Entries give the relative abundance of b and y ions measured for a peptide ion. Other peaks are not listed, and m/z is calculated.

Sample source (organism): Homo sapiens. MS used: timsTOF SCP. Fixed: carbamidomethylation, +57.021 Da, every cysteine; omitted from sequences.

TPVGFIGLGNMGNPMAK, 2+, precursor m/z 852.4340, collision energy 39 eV
298.176	408	b3
355.198	639	b4
446.243	767	y4
502.266	519	b5
615.350	999	b6
617.308	647	y6
672.372	168	b7
785.456	456	b8
842.477	328	b9
919.412	480	y9
1089.518	184	y11

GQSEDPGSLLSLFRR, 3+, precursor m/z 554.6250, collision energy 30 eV
273.119	246	b3
452.790	263	y7++
524.817	342	y9++
573.343	722	y10++
591.373	211	y4
630.857	287	y11++
678.405	205	y5
695.378	274	y12++
738.894	999	y13++
791.489	185	y6
1145.679	85	y10

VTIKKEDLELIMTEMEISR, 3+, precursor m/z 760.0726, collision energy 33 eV
262.151	461	y2
375.235	768	y3
433.208	756	y7++
442.302	577	b4
464.279	352	b8++
498.728	577	y8++
504.278	999	y4
528.800	833	b9++
555.270	512	y9++
570.397	128	b5
585.342	711	b10++
635.318	711	y5
641.884	577	b11++
699.440	250	b6
707.405	423	b12++
757.929	672	b13++
764.361	307	y6
814.467	461	b7
822.450	596	b14++
865.408	897	y7
887.970	608	b15++
927.551	525	b8
952.491	640	b16++
983.005	570	y16++
996.449	967	y8
1056.594	237	b9
1109.533	173	y9
1169.678	288	b10
1282.762	621	b11

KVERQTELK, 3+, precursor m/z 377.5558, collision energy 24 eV
260.197	484	y2
357.213	93	b3
371.714	345	b6++
387.727	350	y6++
389.239	209	y3
436.235	316	b7++
452.248	680	y7++
490.287	275	y4
492.777	295	b8++
501.783	999	y8++
513.314	301	b4
618.346	324	y5
742.421	214	b6
774.447	98	y6
871.463	232	b7
903.489	75	y7